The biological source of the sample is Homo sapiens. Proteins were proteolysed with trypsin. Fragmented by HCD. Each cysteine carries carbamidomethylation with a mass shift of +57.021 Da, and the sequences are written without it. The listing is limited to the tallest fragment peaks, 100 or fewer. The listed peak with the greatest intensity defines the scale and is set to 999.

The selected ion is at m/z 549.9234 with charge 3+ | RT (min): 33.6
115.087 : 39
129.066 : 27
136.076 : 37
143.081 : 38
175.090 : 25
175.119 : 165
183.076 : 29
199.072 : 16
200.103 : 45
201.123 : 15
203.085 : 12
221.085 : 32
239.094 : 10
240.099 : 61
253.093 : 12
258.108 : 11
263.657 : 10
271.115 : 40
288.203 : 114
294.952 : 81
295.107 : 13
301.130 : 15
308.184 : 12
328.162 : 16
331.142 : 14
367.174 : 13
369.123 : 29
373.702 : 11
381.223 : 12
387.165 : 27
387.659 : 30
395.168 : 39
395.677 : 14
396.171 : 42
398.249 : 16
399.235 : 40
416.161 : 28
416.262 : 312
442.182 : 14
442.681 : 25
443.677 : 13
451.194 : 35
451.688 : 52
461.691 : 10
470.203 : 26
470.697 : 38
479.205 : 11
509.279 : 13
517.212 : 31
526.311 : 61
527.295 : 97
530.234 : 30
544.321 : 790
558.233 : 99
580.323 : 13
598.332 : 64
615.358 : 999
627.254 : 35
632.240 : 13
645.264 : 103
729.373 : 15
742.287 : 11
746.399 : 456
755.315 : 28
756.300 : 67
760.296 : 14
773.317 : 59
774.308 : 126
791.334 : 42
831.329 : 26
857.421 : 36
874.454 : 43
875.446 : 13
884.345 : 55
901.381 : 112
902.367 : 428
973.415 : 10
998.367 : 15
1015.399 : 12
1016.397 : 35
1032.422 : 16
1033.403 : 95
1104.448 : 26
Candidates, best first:
* AADHYSQ(+0.98)QMAQQLR [0.65]
* AADHYSQQ(+0.98)MAQQLR [0.35]
Same sequence; the site is what is uncertain.
Protein match: Guanylate-binding protein 4 (GBP4, Q96PP9); Position in protein: 345-358
Fragment annotation (first sequence): a2 115.09, imm. Y 136.08, b2 143.08, int MA-CO 175.09, y1 175.12, int AQ 200.10, int MA 203.09, b3-H2O 240.10, int DH 253.09, b3 258.11, y2 288.20, int HY 301.13, y5++ 308.18, int AQQ 328.16, int QMA 331.14, a4 367.17, y6++ 373.70, b7++ 387.66, b4 395.17, y3-H2O 398.25, y3-NH3 399.24, y3 416.26, b8-H2O++ 442.68, b8++ 451.69, b9++ 517.21, y4-H2O 526.31, y4-NH3 527.30, a5 530.23, y4 544.32, b5 558.23, y5-NH3 598.33, y5 615.36, b6-H2O 627.25, b6 645.26, y6-NH3 729.37, y6 746.40, b7-H2O 756.30, b7 774.31, y7-NH3 857.42, y7 874.45, b8-H2O 884.35, b8 902.37, b9-H2O 1015.40, b9 1033.40, b10 1104.45